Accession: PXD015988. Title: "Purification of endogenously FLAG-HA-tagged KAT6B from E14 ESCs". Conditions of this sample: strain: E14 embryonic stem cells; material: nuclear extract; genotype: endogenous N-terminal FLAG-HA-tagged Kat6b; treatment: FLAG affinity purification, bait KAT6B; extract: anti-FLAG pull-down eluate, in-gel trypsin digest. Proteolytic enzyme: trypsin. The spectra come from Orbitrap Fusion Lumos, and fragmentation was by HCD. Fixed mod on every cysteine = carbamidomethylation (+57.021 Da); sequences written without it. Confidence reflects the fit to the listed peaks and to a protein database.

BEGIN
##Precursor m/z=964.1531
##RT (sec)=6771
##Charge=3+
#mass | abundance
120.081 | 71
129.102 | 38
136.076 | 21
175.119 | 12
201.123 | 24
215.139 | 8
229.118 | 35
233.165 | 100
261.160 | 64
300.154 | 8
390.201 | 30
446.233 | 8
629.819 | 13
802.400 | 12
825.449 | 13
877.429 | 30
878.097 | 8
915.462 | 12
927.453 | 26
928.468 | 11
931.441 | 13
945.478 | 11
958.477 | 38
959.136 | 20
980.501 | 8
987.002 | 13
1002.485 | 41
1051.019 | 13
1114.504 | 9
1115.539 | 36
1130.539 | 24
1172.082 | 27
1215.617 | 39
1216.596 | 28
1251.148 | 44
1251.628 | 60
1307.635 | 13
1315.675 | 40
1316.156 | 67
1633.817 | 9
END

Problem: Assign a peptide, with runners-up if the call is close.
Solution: FLEASLEEVSREELKQAEEQVEAAR, 0.99

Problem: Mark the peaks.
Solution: 175.119: y1, 446.233: y4, 802.400: y7, 931.441: y8, 1002.485: y9, 1130.539: y10, 629.819: y11++, 1051.019: y18++, 1115.539: y19++, 1172.082: y20++, 1215.617: y21++, 1251.148: y22++, 877.429: y23+++, 261.160: b2, 390.201: b3, 980.501: b17++, 928.468: y16-NH3++, 233.165: a2, 958.477: precursor-NH3+++, 201.123: int SL, 229.118: int EV, 300.154: int VEA, 120.081: Imm-F